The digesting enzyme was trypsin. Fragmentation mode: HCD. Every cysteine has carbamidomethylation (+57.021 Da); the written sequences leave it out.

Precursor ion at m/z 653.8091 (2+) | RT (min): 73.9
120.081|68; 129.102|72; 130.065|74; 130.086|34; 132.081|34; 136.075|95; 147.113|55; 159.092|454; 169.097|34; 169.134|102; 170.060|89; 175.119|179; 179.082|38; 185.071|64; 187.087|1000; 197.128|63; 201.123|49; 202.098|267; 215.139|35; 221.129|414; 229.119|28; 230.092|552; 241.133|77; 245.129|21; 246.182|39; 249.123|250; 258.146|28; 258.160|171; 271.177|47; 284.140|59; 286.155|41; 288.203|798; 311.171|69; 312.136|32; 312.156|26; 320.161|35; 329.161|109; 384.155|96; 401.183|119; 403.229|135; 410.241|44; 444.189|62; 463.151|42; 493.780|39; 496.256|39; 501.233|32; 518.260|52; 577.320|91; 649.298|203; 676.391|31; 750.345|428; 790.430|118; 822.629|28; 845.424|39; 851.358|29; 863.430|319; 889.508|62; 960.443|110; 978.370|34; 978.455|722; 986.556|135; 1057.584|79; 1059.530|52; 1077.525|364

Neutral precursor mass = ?
That works out to 1305.604 Da: (m/z − 1.00728) × 2.

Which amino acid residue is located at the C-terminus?
R = arginine.

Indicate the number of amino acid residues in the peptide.
Residues: 10.

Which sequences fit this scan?
[+43.0058]-WVDLTMDDIR (99%)

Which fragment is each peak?
175.119 -> y1 | 288.203 -> y2 | 403.229 -> y3 | 518.260 -> y4 | 649.298 -> y5 | 750.345 -> y6 | 863.430 -> y7 | 978.455 -> y8 | 1077.525 -> y9 | 230.092 -> b1 | 329.161 -> b2 | 444.189 -> b3 | 271.177 -> y2-NH3 | 501.233 -> y4-NH3 | 845.424 -> y7-H2O | 960.443 -> y8-H2O | 202.098 -> a1 | 197.128 -> LT-H2O internal | 201.123 -> DL-CO internal | 215.139 -> LT internal | 229.119 -> DL internal | 463.151 -> TMDD internal | 159.092 -> immonium W